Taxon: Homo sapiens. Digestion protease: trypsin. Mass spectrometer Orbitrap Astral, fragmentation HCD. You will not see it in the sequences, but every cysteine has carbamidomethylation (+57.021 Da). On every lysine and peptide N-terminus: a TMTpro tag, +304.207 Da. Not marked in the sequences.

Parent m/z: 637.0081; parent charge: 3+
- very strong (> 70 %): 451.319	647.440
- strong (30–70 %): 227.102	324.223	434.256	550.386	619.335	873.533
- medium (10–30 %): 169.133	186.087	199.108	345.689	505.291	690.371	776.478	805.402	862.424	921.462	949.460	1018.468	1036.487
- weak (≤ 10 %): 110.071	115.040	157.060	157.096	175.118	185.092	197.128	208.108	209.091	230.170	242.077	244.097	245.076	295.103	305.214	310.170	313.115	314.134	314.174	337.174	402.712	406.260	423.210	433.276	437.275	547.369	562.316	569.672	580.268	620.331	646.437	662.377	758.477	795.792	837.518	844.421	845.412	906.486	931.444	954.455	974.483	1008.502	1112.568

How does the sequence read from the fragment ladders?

The precursor appears at m/z 637.0081 with charge 3+; its neutral mass is 1908.002 Da.

Here is the y series, read from the C-terminus and starting from water plus a proton (19.018):
y1 451.319: +432.301 = K(+304.21)
y2 550.386: +99.067 = V
y3 647.440: +97.054 = P
y4 776.478: +129.038 = E
y5 873.533: +97.055 = P
Between the last y ion and the whole peptide (MH+): 1035.48 = an unresolved gap

b series, read from the N-terminus, beginning at a proton (1.007):
b1 434.256: +433.249 = E with the terminal +304.21
b2 505.291: +71.035 = A
b3 619.335: +114.044 = N
b4 690.371: +71.036 = A
b5 805.402: +115.031 = tentatively D
b6 862.424: +57.022 = G
b7 949.460: +87.036 = S
b8 1036.487: +87.027 = S

Combined: EANA(115.031 Da)GSSPEPVK. These steps give only the mass of each gap.

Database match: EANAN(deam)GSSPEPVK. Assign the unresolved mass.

115.031 Da is N(deam), whose residues add up to 115.027.
Total: 1908.009 Da calculated, 1908.002 Da from the precursor.

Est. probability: 99%
What each peak is: 451.319 = y1; 550.386 = y2; 647.440 = y3; 324.223 = y3^2; 776.478 = y4; 873.533 = y5; 437.275 = y5^2; 434.256 = b1; 505.291 = b2; 619.335 = b3; 690.371 = b4; 805.402 = b5; 862.424 = b6; 949.460 = b7; 1036.487 = b8; 758.477 = y4-H2O; 844.421 = b6-H2O; 931.444 = b7-H2O; 1018.468 = b8-H2O; 406.260 = a1; 662.377 = a4; 921.462 = a7; 157.096 = SP-CO internal; 169.133 = PV-CO internal; 185.092 = SP internal; 186.087 = AN internal; 197.128 = PV internal; 199.108 = PE-CO internal; 209.091 = PE-H2O internal; 227.102 = PE internal; 314.134 = SPE internal; 305.214 = whole tag